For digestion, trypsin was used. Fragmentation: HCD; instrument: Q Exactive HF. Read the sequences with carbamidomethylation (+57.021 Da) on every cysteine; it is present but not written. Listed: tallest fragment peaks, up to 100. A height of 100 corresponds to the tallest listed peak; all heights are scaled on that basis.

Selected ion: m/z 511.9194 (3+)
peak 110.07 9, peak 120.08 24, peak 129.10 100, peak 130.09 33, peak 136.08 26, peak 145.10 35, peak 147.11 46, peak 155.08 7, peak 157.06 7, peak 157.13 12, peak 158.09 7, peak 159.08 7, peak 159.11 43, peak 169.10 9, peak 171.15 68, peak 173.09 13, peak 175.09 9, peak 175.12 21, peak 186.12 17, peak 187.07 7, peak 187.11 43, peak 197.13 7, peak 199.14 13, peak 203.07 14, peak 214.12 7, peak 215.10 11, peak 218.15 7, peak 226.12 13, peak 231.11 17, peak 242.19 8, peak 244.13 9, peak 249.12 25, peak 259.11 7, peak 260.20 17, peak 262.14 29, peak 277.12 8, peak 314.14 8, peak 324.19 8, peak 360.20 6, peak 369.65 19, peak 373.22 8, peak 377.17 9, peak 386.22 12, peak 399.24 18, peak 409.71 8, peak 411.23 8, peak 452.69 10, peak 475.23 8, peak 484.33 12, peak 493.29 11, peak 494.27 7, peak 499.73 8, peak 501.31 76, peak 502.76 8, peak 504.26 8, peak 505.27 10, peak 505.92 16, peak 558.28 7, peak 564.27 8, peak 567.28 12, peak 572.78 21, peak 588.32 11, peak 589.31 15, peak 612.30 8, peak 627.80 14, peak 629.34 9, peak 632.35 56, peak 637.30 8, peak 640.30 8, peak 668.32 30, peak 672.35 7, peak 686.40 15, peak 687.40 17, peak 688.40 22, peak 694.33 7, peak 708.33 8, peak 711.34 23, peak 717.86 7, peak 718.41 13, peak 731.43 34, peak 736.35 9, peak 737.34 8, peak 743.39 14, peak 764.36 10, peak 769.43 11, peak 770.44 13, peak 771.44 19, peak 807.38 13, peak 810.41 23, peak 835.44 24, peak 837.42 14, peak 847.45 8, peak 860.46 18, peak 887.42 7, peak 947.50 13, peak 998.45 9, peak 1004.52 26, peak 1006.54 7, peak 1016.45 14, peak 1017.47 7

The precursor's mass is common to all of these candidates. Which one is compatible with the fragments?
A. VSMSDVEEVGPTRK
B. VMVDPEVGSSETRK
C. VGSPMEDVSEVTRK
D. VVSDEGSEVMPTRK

Final answer: D, VVSDEGSEVMPTRK. Matched b and y ions per candidate: 5 for A, 4 for B, 5 for C and 13 for D.

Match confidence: probable
Peak labels: y1 (147.11) | y4 (501.31) | y5 (632.35) | y6 (731.43) | y7 (860.46) | y8 (947.50) | y9 (1004.52) | y9^2 (502.76) | y10^2 (567.28) | y12^2 (668.32) | y13^2 (717.86) | b2 (199.14) | b13^2 (694.33) | y1-18 (129.10) | y1-17 (130.09) | y10-18^2 (558.28) | a2 (171.15) | p-18^3 (505.92)